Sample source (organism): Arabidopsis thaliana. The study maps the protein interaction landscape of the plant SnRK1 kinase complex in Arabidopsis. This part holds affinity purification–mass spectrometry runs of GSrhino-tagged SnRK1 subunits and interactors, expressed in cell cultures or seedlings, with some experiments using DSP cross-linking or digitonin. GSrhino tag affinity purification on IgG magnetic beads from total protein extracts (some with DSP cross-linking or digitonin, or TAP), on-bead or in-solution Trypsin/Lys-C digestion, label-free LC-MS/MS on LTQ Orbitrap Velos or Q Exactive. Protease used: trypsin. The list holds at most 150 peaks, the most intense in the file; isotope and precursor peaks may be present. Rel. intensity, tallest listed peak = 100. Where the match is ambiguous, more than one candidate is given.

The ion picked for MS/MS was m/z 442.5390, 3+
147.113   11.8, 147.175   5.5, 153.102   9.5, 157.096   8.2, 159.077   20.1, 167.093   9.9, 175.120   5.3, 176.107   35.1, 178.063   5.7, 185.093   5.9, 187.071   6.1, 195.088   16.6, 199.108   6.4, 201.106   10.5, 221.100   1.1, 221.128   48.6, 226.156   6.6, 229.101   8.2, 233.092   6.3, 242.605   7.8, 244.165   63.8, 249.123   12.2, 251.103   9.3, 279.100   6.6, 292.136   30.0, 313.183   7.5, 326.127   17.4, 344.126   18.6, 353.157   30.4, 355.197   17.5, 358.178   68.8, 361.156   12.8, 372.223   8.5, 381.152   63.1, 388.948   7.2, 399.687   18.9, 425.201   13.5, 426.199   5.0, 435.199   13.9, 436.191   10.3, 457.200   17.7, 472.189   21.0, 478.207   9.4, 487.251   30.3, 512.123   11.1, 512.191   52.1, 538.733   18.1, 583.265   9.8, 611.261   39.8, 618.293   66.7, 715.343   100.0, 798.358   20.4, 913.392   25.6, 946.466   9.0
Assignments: 147.113 y1 +K, 244.165 y2 +P, 372.223 y3 +Q, 487.251 y4 +D, 618.293 y5 +M, 715.343 y6 +P, 358.178 y6(2+), 187.071 b2 +DA, 381.152 b4 +GH, 512.191 b5 +M, 611.261 b6 +V, 226.156 y2-H2O, 355.197 y3-NH3, 159.077 a2, 353.157 a4, 583.265 a6, 167.093 internal GH-CO, 195.088 internal GH, 201.106 internal PM-CO, 229.101 internal PM, 326.127 internal GHM, 344.126 internal PMD, 472.189 internal PMDQ
Matches:
1. DAGHMVPMDQPK, 99%
Mods: none | Chemical formula: C55H88N16O18S2 | Calculated monoisotopic mass: 1324.5904 Da | Error: +3.6 ppm | Matched intensity: 63% | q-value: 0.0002 | Stretches of unproven order: D1-A2, G3-H4